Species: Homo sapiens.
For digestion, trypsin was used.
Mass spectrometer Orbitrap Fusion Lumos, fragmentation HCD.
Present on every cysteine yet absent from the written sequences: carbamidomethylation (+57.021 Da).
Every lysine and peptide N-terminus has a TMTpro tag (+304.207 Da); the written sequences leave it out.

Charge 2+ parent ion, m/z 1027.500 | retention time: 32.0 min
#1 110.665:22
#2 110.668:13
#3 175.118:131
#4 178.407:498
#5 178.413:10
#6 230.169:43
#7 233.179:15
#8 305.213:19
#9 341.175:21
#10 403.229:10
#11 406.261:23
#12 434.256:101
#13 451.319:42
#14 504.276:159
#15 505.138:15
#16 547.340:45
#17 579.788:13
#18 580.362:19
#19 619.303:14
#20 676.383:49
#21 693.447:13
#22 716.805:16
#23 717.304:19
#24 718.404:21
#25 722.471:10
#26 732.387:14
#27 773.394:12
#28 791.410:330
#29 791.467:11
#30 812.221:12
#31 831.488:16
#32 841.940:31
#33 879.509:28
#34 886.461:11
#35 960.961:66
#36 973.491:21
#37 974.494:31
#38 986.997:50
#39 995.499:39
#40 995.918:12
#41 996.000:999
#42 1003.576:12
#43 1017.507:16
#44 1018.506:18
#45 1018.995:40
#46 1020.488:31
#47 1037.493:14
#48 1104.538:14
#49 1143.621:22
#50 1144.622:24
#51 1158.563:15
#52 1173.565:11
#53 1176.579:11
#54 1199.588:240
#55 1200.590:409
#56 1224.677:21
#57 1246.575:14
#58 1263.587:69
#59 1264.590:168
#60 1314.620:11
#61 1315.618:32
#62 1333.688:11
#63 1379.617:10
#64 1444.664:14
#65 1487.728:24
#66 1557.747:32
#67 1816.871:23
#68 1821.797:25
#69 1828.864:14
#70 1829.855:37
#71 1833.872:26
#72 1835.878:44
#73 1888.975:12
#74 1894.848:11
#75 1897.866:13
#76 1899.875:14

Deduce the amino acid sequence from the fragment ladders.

A neutral mass of 2052.985 Da follows from the precursor at m/z 1027.500 with charge 2+.

The y ladder begins at 19.018 (water plus a proton) and is read from the C-terminus:
y1 175.118: +156.100 = R
y3 403.229: +228.111 = tentatively D + L/I, or E + V, or M + P, order unknown
y4 504.276: +101.047 = T
y5 619.303: +115.027 = D
y6 732.387: +113.084 = L/I
y? 1037.493: +305.106 = a gap, not read here
y? 1263.587: +226.094 = tentatively E + P, order unknown
Difference between MH+ and the last y ion: 790.41 = a gap, not read here

b-ion ladder, read starting at the N-terminus, from a single proton (1.007):
b1 434.256: +433.249 = E with the terminal +304.21
b2 547.340: +113.084 = L/I
b3 676.383: +129.043 = E
b4 791.410: +115.027 = D
b6 1017.507: +226.097 = tentatively E + P, order unknown
b7 1104.538: +87.031 = S

b 1104.538 plus y 732.387 differs from the neutral mass plus two protons by 218.08 = tentatively A + M(+15.99), or M + S, order unknown

Reading, N- to C-terminus: ELED{226.097}S{218.08}LDT{228.111}R (unresolved stretches are given as masses). L = Leu or Ile.

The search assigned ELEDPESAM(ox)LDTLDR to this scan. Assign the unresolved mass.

226.097 Da is PE, whose residues add up to 226.095.
218.08 Da is AM(ox), whose residues add up to 218.073.
228.111 Da is LD, whose residues add up to 228.111.
Its calculated mass is 2052.985 Da, and the precursor gives 2052.985.

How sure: firm
Peak identities: {"y1": 175.118, "y3": 403.229, "y4": 504.276, "y5": 619.303, "y6": 732.387, "y9": 1037.493, "y11": 1263.587, "b1": 434.256, "b2": 547.340, "b3": 676.383, "b4": 791.410, "b6": 1017.507, "b7": 1104.538, "y8-CH4SO": 886.461, "y9-CH4SO": 973.491, "y11-CH4SO": 1199.588, "y12-CH4SO": 1314.620, "b4-H2O": 773.394, "a1": 406.261, "precursor-CH4SO^2": 995.499, "intact tag": 305.213, "b6+i": 1018.506}